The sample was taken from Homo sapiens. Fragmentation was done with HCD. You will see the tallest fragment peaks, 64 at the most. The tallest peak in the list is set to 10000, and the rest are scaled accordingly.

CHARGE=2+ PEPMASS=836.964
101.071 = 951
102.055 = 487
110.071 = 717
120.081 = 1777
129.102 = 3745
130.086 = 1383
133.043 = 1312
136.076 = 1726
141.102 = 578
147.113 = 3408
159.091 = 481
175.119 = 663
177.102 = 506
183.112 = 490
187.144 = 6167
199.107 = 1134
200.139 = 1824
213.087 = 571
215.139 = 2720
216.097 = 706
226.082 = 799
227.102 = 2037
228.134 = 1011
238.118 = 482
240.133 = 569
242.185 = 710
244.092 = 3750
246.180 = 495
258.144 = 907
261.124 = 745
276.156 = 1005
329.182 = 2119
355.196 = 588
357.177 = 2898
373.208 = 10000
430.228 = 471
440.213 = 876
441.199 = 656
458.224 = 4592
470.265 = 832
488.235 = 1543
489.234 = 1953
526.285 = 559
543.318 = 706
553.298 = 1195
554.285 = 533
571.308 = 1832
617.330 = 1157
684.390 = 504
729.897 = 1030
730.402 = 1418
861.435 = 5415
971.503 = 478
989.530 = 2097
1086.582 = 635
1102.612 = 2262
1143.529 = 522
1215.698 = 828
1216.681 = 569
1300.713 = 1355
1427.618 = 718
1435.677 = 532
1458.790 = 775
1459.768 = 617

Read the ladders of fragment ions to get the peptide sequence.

Charge 2+ and m/z 836.964 put the neutral mass of the precursor at 1671.913 Da.

y series, C-terminal end first, starting from the mass of water plus a proton (19.018):
y1 147.113: +128.095 = K
y2 276.156: +129.043 = E
y3 373.208: +97.052 = P
y4 488.235: +115.027 = D
y? 861.435: +373.200 = unidentified residues
y? 989.530: +128.095 = K
y? 1102.612: +113.082 = L/I
y? 1215.698: +113.086 = L/I
y? 1458.790: +243.092 = tentatively D + Q, or E + N, or G + W, order unknown
From the last y ion to the whole peptide (MH+): 214.13 = tentatively L/I + T, order unknown

b ladder, read from the N-terminal end, beginning with a proton (1.007):
b2 215.139: +214.132 = tentatively L/I + T, order unknown
b3 329.182: +114.043 = N
b4 458.224: +129.042 = E
b5 571.308: +113.084 = L/I
b6 684.390: +113.082 = L/I
b? 1300.713: +616.323 = unidentified residues
Going from the last b ion to the whole peptide (MH+ minus water): 354.20 = unidentified residues

Result: [214.132 Da]NELLK[373.200 Da]DPEK, incomplete where a mass is shown. Read L as L or I.

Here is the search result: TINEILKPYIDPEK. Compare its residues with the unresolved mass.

Gap 214.132 -> TI (214.132)
Gap 373.200 -> PYI (373.200)
Peptide mass: 1671.908 Da (calculated).

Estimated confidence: confident
Peaks accounted for:
| m/z | ion |
|---|---|
| 102.055 | imm E |
| 129.102 | y1-H2O |
| 130.086 | y1-NH3 |
| 136.076 | imm Y |
| 147.113 | y1 |
| 187.144 | a2 |
| 199.107 | int PE-CO |
| 200.139 | int IN-CO |
| 213.087 | int DP |
| 215.139 | b2 |
| 216.097 | int NE-CO |
| 226.082 | int NE-H2O |
| 227.102 | int PE |
| 228.134 | int IN |
| 242.185 | int LK |
| 244.092 | int NE |
| 258.144 | y2-H2O |
| 261.124 | int PY |
| 276.156 | y2 |
| 329.182 | b3 |
| 355.196 | y3-H2O |
| 357.177 | int INE |
| 373.208 | y3 |
| 430.228 | a4 |
| 440.213 | b4-H2O |
| 441.199 | b4-NH3 |
| 458.224 | b4 |
| 488.235 | y4 |
| 489.234 | int PYID |
| 553.298 | b5-H2O |
| 554.285 | b5-NH3 |
| 571.308 | b5 |
| 684.390 | b6 |
| 729.897 | y12^2 |
| 730.402 | y12^2+i |
| 861.435 | y7 |
| 989.530 | y8 |
| 1102.612 | y9 |
| 1215.698 | y10 |
| 1300.713 | b11 |
| 1458.790 | y12 |